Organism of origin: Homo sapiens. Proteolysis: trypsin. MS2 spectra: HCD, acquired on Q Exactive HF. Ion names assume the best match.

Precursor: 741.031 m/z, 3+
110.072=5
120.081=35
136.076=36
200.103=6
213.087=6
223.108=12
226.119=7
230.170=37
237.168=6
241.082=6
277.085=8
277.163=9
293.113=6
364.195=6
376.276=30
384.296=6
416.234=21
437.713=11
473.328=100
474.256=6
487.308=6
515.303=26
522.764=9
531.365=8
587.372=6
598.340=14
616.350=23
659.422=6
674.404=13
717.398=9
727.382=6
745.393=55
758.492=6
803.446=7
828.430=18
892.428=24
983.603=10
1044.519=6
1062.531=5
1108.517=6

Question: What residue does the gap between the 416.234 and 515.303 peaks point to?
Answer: Subtraction gives 99.069, which matches the residue mass of valine (V) (99.068).

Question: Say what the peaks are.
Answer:
376.276 → y1 +K[+229.1629]
473.328 → y2 +P
237.168 → y2^2
587.372 → y3 +N
674.404 → y4 +S
803.446 → y5 +E
416.234 → b2 +[+229.1629]-GE
515.303 → b3 +V
616.350 → b4 +T
745.393 → b5 +E
892.428 → b6 +M[+15.9949]
598.340 → b4-H2O
727.382 → b5-H2O
828.430 → b6-CH4SO
1062.531 → b8-CH4SO
1108.517 → b8-H2O
487.308 → a3
717.398 → a5
277.085 → internal-EM[+15.9949]
293.113 → internal-YE
120.081 → F immonium
136.076 → Y immonium
230.170 → intact tag

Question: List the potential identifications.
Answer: [+229.1629]-GEVTEM[+15.9949]FSYEESNPK[+229.1629] - 0.99

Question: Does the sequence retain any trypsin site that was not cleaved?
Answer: Missed cleavages: none.

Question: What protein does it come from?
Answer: Signal peptide peptidase (HM13, Q8TCT9), residues 338 to 352.

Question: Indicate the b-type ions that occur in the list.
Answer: b2, b3, b4, b5 and b6.

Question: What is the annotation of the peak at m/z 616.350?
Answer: m/z 616.350: b4, the first 4 residues (GEVT), charge 1+.